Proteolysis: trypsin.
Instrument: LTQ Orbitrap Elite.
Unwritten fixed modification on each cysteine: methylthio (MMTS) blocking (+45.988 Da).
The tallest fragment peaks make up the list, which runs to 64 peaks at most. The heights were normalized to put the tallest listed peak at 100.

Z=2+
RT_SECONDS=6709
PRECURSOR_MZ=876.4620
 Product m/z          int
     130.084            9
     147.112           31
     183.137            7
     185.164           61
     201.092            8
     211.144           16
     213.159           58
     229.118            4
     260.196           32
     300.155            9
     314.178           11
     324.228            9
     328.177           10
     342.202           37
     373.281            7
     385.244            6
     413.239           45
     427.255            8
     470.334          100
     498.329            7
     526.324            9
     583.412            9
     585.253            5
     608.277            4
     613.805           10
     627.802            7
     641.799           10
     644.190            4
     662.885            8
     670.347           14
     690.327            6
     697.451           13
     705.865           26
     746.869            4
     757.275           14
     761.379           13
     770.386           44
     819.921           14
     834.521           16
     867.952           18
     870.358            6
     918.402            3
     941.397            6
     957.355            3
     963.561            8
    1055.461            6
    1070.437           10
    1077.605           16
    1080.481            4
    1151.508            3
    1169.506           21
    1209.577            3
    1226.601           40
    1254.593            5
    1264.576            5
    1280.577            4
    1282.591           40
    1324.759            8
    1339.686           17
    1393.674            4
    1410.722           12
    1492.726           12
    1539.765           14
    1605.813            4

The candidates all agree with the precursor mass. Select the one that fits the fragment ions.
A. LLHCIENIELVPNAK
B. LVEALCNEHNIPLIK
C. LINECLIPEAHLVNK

B.

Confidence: 99%
Matched peaks: 130.084 [y1-NH3]; 147.112 [y1]; 185.164 [a2]; 211.144 [int(IP)]; 213.159 [b2]; 229.118 [int(VE)]; 260.196 [y2]; 300.155 [int(VEA)]; 324.228 [int(IPL)]; 342.202 [b3]; 373.281 [y3]; 385.244 [a4]; 413.239 [b4]; 470.334 [y4]; 498.329 [a5]; 526.324 [b5]; 583.412 [y5]; 585.253 [b10^2]; 613.805 [y10^2]; 641.799 [b11^2]; 670.347 [y11^2]; 690.327 [b12^2]; 705.865 [y12^2]; 746.869 [b13^2]; 761.379 [y13-H2O^2]; 770.386 [y13^2]; 819.921 [y14^2]; 834.521 [y7]; 867.952 [p-NH3^2]; 918.402 [b8]; 963.561 [y8]; 1055.461 [b9]; 1077.605 [y9]; 1169.506 [b10]; 1209.577 [y10-NH3]; 1226.601 [y10]; 1254.593 [a11]; 1264.576 [b11-H2O]; 1282.591 [b11]; 1339.686 [y11]; 1410.722 [y12]; 1492.726 [b13]; 1539.765 [y13]; 1605.813 [b14]